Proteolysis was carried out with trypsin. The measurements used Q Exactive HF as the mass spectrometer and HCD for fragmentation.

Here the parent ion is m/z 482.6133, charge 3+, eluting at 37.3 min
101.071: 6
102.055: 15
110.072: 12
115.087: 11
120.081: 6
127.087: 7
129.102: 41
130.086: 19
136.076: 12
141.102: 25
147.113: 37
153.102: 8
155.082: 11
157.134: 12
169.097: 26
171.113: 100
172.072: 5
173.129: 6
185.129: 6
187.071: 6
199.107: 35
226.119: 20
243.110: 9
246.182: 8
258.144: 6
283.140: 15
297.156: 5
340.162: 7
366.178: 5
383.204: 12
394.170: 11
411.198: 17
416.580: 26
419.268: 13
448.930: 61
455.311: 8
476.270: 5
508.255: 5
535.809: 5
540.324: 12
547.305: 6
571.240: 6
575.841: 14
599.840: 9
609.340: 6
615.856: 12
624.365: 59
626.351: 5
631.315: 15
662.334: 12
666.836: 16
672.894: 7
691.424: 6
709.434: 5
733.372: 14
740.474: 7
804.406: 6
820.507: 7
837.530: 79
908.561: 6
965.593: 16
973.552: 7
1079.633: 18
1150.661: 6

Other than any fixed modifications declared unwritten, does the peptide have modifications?
Nope.

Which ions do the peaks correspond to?
immonium Q 101.071, y1-H2O 129.102, y1-NH3 130.086, internal PA-CO 141.102, y1 147.113, internal PA 169.097, a2 171.113, internal NG 172.072, b2 199.107, internal GAP 226.119, internal ANG 243.110, y2-NH3 258.144, internal PAN 283.140, internal PANG 340.162, internal PANGA 411.198, y12+++ 416.580, y7++ 419.268, y13+++ 448.930, internal PPANGA 508.255, y10++ 540.324, y11++ 575.841, y12-NH3++ 615.856, y12++ 624.365, y13++ 672.894, internal PPRVLQ 691.424, y6 740.474, y7-NH3 820.507, y7 837.530, y8 908.561, y9 965.593, y10 1079.633, y11 1150.661

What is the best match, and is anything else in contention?
#1 TPPANGAPPRVLQK 99%